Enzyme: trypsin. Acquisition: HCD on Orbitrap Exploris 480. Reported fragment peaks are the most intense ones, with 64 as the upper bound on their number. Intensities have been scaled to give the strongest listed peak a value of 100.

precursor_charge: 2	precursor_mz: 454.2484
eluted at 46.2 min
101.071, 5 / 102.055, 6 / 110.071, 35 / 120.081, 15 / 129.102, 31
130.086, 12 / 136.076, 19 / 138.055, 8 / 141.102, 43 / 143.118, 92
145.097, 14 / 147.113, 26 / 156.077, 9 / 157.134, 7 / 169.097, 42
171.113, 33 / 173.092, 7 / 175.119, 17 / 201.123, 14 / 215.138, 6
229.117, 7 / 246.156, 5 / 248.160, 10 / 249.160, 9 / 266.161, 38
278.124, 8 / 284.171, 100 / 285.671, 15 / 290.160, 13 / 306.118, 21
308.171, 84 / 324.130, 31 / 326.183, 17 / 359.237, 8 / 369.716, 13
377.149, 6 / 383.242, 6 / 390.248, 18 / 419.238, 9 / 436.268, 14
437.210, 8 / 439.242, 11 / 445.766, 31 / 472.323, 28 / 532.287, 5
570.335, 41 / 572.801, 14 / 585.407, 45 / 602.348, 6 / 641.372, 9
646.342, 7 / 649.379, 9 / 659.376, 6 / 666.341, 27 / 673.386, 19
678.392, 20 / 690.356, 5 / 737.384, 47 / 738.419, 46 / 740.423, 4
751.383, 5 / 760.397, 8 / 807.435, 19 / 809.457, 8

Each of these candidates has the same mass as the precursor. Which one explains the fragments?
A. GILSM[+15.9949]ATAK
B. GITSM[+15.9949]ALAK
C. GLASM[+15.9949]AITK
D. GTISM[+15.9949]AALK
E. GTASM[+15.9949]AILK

C (GLASM[+15.9949]AITK).

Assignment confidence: near certain, 99%
Peak annotations: [(129.102, "y1-H2O"), (130.086, "y1-NH3"), (143.118, "a2"), (147.113, "y1"), (171.113, "b2"), (248.160, "y2"), (290.160, "y5 2+"), (602.348, "y6-CH4SO"), (666.341, "y6"), (673.386, "y7-CH4SO"), (737.384, "y7")]
Likely interfering peptide: HDALLLAR, 2+, precursor 454.77. Ions: y1 175.119, y2 246.156, b3 324.130, y3 359.237, b4 437.210, y4 472.323, y5 585.407